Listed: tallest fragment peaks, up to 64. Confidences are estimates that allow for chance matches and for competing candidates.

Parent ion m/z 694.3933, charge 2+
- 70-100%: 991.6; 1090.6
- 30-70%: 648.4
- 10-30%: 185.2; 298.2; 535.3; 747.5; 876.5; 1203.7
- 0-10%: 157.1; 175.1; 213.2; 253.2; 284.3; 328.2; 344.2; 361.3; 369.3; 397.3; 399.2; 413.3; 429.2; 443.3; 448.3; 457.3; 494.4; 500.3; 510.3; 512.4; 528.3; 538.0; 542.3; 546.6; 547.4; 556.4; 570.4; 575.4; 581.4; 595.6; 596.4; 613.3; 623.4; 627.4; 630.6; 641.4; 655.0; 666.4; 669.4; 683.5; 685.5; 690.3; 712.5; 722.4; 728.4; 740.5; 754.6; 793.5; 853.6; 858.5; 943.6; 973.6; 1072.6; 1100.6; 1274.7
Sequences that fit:
  LAVIDEVLSSSVR, fairly high
  LAIVDEVLSSSVR, very low
Two adjacent residues could be the other way round.
Modified residues: none | Elemental formula: C60H106N16O21 | Theoretical neutral mass: 1386.7718 Da | Intensity explained: 59% | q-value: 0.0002 | Precursor neutral mass: 1386.772 Da
Interpreted peaks (best match): 175.1 = y1, 185.2 = b2, 344.2 = y3-NH3, 361.3 = y3, 369.3 = a4, 397.3 = b4, 448.3 = y4, 512.4 = b5, 535.3 = y5, 641.4 = b6, 648.4 = y6, 740.5 = b7, 747.5 = y7, 858.5 = y8-H2O, 876.5 = y8, 973.6 = y9-H2O, 991.6 = y9, 1203.7 = y11, 1274.7 = y12

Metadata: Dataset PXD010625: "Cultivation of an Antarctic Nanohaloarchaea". The sample: run type: fraction series; organism: Candidatus Nanohaloarchaeum antarcticus with Halorubrum lacusprofundi (enrichment co-culture); material: cells (whole cell protein extract); extract: SDS-PAGE gel slice, in-gel trypsin digest; fraction: gel slice below 52 kDa. The protease here was trypsin. Spectra from Orbitrap Fusion Lumos. MS2 resolution: low (0.5 m/z tolerance).